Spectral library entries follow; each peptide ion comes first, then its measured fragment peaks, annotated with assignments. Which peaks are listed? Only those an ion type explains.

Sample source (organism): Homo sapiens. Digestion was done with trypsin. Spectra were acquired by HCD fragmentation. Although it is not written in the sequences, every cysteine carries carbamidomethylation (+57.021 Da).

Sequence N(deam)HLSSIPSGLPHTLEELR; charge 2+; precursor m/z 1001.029
<peaks>
<p m="253.095" h="100.0"/> = b(2)
<p m="366.180" h="68.2"/> = b(3)
<p m="1348.732" h="62.5"/> = y(12)
<p m="635.319" h="35.7"/> = b(6)-H2O
<p m="522.234" h="34.6"/> = b(5)-H2O
<p m="994.538" h="28.1"/> = y(8)
<p m="435.201" h="21.5"/> = b(4)-H2O
<p m="348.169" h="21.4"/> = b(3)-H2O
<p m="453.212" h="20.5"/> = b(4)
<p m="110.072" h="18.6"/> = imm(H)
<p m="236.068" h="14.7"/> = b(2)-NH3
<p m="235.084" h="14.6"/> = b(2)-H2O
<p m="653.329" h="10.7"/> = b(6)
<p m="540.245" h="10.2"/> = b(5)
<p m="251.152" h="10.1"/> = int(HL)
<p m="288.205" h="9.4"/> = y(2)
<p m="225.100" h="8.9"/> = a(2)
<p m="235.120" h="6.9"/> = int(PH)
<p m="625.337" h="6.3"/> = a(6)
<p m="417.249" h="5.3"/> = y(3)
<p m="1164.647" h="4.3"/> = y(10)
<p m="175.120" h="4.2"/> = y(1)
<p m="1330.722" h="4.1"/> = y(12)-H2O
<p m="1635.880" h="3.8"/> = y(15)
<p m="760.426" h="3.6"/> = y(6)
<p m="546.295" h="3.6"/> = y(4)
<p m="338.184" h="3.3"/> = a(3)
<p m="659.378" h="3.2"/> = y(5)
<p m="589.312" h="3.1"/> = int(PSGLPH)
<p m="1548.852" h="3.1"/> = y(14)
<p m="223.157" h="2.8"/> = int(HL-CO)
<p m="1251.679" h="2.5"/> = y(11)
<p m="976.532" h="2.3"/> = y(8)-H2O
<p m="1462.819" h="2.1"/> = y(13) M+1
<p m="1461.827" h="1.9"/> = y(13)
<p m="934.508" h="1.8"/> = y(17)-H2O++
<p m="1107.621" h="1.8"/> = y(9)
<p m="512.254" h="1.7"/> = a(5)
<p m="989.507" h="1.7"/> = b(10)-H2O
<p m="1007.521" h="1.7"/> = b(10)
<p m="897.485" h="1.7"/> = y(7)
<p m="201.125" h="1.7"/> = int(LS)
<p m="425.215" h="1.6"/> = a(4)
</peaks>
Confidence in the match: 99%

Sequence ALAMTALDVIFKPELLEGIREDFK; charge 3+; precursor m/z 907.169
<peaks>
<p m="1445.765" h="100.0"/> = y(12)
<p m="256.166" h="100.0"/> = b(3)
<p m="185.128" h="90.2"/> = b(2)
<p m="1167.143" h="79.8"/> = y(20)++
<p m="157.134" h="72.6"/> = a(2)
<p m="1233.166" h="70.2"/> = y(21)++ M+1
<p m="1116.615" h="56.6"/> = y(19)++
<p m="1268.179" h="53.1"/> = y(22)++
<p m="1081.096" h="51.2"/> = y(18)++
<p m="1024.551" h="45.8"/> = y(17)++
<p m="1232.654" h="41.1"/> = y(21)++
<p m="967.033" h="27.8"/> = y(16)++
<p m="294.182" h="23.4"/> = y(2)
<p m="917.504" h="21.8"/> = y(15)++
<p m="129.102" h="21.7"/> = y(1)-H2O
<p m="276.169" h="20.6"/> = y(2)-H2O
<p m="787.427" h="19.4"/> = y(13)++
<p m="860.967" h="17.4"/> = y(14)++
<p m="304.133" h="16.6"/> = int(AMT)
<p m="1720.905" h="16.3"/> = y(14)
<p m="488.248" h="15.0"/> = b(5)
<p m="470.249" h="14.5"/> = b(5)-H2O
<p m="1573.865" h="14.4"/> = y(13)
<p m="723.385" h="13.3"/> = y(12)++
<p m="375.170" h="12.5"/> = int(AMTA)
<p m="401.202" h="12.1"/> = int(TALD)
<p m="147.112" h="11.5"/> = y(1)
<p m="286.122" h="10.6"/> = int(AMT-H2O)
<p m="864.465" h="10.5"/> = y(7)
<p m="993.503" h="10.0"/> = y(8)
<p m="559.299" h="9.9"/> = b(6)
<p m="328.188" h="9.7"/> = int(LDV)
<p m="203.085" h="7.8"/> = int(AM)
<p m="541.288" h="7.2"/> = b(6)-H2O
</peaks>
Confidence in the match: 99%

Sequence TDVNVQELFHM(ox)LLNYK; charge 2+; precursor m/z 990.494
<peaks>
<p m="430.191" h="100.0"/> = b(4)
<p m="424.216" h="96.3"/> = y(3)
<p m="214.118" h="88.6"/> = int(VN)
<p m="217.081" h="79.7"/> = b(2)
<p m="310.175" h="75.4"/> = y(2)
<p m="529.259" h="69.8"/> = b(5)
<p m="537.300" h="57.6"/> = y(4)
<p m="1017.547" h="57.3"/> = y(8)-CH4SO
<p m="733.421" h="56.2"/> = y(6)-CH4SO
<p m="870.479" h="53.7"/> = y(7)-CH4SO
<p m="316.147" h="48.2"/> = b(3)
<p m="407.190" h="41.9"/> = y(3)-NH3
<p m="1081.548" h="41.2"/> = y(8)
<p m="958.494" h="40.6"/> = precursor-CH4SO++
<p m="650.385" h="39.6"/> = y(5)
<p m="934.478" h="37.2"/> = y(7)
<p m="186.123" h="36.5"/> = int(VN-CO)
<p m="1259.674" h="35.4"/> = y(10)-CH4SO
<p m="1130.634" h="34.9"/> = y(9)-CH4SO
<p m="512.231" h="33.5"/> = b(5)-NH3
<p m="797.419" h="33.0"/> = y(6)
<p m="413.164" h="31.9"/> = b(4)-NH3
<p m="129.102" h="31.9"/> = y(1)-H2O
<p m="1387.732" h="30.1"/> = y(11)-CH4SO
<p m="147.112" h="29.7"/> = y(1)
<p m="501.266" h="25.0"/> = a(5)
<p m="1194.631" h="23.5"/> = y(9)
<p m="412.180" h="22.9"/> = b(4)-H2O
<p m="1323.676" h="22.4"/> = y(10)
<p m="189.086" h="21.7"/> = a(2)
<p m="329.145" h="21.7"/> = int(DVN)
<p m="228.133" h="21.4"/> = int(VQ)
<p m="1434.712" h="20.7"/> = y(11)-NH3
<p m="1452.742" h="19.9"/> = y(11) M+1
<p m="1451.734" h="19.8"/> = y(11)
<p m="258.107" h="19.0"/> = int(QE)
<p m="130.086" h="18.8"/> = y(1)-NH3
<p m="511.252" h="18.7"/> = b(5)-H2O
<p m="298.138" h="18.6"/> = b(3)-H2O
<p m="313.186" h="18.5"/> = int(VNV)
<p m="640.293" h="18.0"/> = b(6)-NH3
<p m="371.194" h="17.5"/> = int(QEL)
<p m="136.075" h="17.4"/> = imm(Y)
<p m="187.107" h="15.7"/> = int(DV-CO)
<p m="769.339" h="15.4"/> = b(7)-NH3
<p m="1184.573" h="14.7"/> = b(10) M+1
<p m="292.164" h="13.7"/> = y(2)-H2O
<p m="342.175" h="13.6"/> = int(NVQ)
<p m="1183.571" h="13.2"/> = b(10)
<p m="471.216" h="13.2"/> = int(NVQE)
<p m="110.071" h="12.9"/> = imm(H)
<p m="717.858" h="12.3"/> = y(11)-NH3++
<p m="215.102" h="12.0"/> = int(DV)
<p m="786.356" h="11.8"/> = b(7)
<p m="428.213" h="10.9"/> = int(DVNV)
<p m="1028.502" h="10.5"/> = b(9)-H2O
<p m="639.303" h="10.4"/> = b(6)-H2O
<p m="899.438" h="10.3"/> = b(8)
</peaks>
Confidence in the match: 99%

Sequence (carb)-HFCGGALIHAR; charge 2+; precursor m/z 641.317
<peaks>
<p m="954.493" h="100.0"/> = y(9)
<p m="794.463" h="86.8"/> = y(8)
<p m="1101.562" h="83.8"/> = y(10)
<p m="181.072" h="57.7"/> = b(1)
<p m="153.077" h="50.7"/> = a(1)
<p m="328.140" h="36.5"/> = b(2)
<p m="175.119" h="25.4"/> = y(1)
<p m="383.215" h="23.4"/> = y(3)
<p m="737.442" h="17.8"/> = y(7)
<p m="366.188" h="17.2"/> = y(3)-NH3
<p m="496.299" h="15.6"/> = y(4)
<p m="246.156" h="13.0"/> = y(2)
<p m="609.383" h="10.8"/> = y(5)
<p m="937.470" h="10.2"/> = y(9)-NH3
<p m="120.081" h="9.5"/> = imm(F)
<p m="777.434" h="9.4"/> = y(8)-NH3
<p m="157.108" h="9.0"/> = y(1)-H2O
<p m="680.423" h="7.2"/> = y(6)
<p m="209.103" h="4.5"/> = int(HA)
<p m="479.274" h="3.7"/> = y(4)-NH3
<p m="633.305" h="3.5"/> = precursor-NH3++ M+1
<p m="158.092" h="3.3"/> = y(1)-NH3
<p m="632.807" h="3.3"/> = precursor-NH3++
<p m="477.751" h="3.2"/> = y(9)++
<p m="299.171" h="3.2"/> = int(GGAL)
<p m="592.361" h="3.0"/> = y(5)-NH3
</peaks>
Confidence in the match: 99%

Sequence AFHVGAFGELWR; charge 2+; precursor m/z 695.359
<peaks>
<p m="935.475" h="100.0"/> = y(8)
<p m="356.173" h="65.5"/> = b(3)
<p m="1034.547" h="43.2"/> = y(9)
<p m="586.306" h="33.4"/> = y(10)++
<p m="110.072" h="24.2"/> = imm(H)
<p m="338.162" h="15.0"/> = b(3)-H2O
<p m="237.135" h="14.9"/> = int(HV)
<p m="209.140" h="13.1"/> = int(HV-CO)
<p m="455.241" h="12.7"/> = b(4)
<p m="660.346" h="12.6"/> = y(5)
<p m="807.423" h="12.4"/> = y(6)
<p m="878.460" h="12.3"/> = y(7)
<p m="120.082" h="6.0"/> = imm(F)
<p m="427.245" h="5.6"/> = a(4)
<p m="175.120" h="5.1"/> = y(1)
<p m="474.286" h="4.3"/> = y(3)
<p m="512.266" h="3.8"/> = b(5)
<p m="361.200" h="2.8"/> = y(2)
<p m="285.134" h="2.5"/> = int(FH)
<p m="191.118" h="2.0"/> = a(2)
</peaks>
Confidence in the match: 99%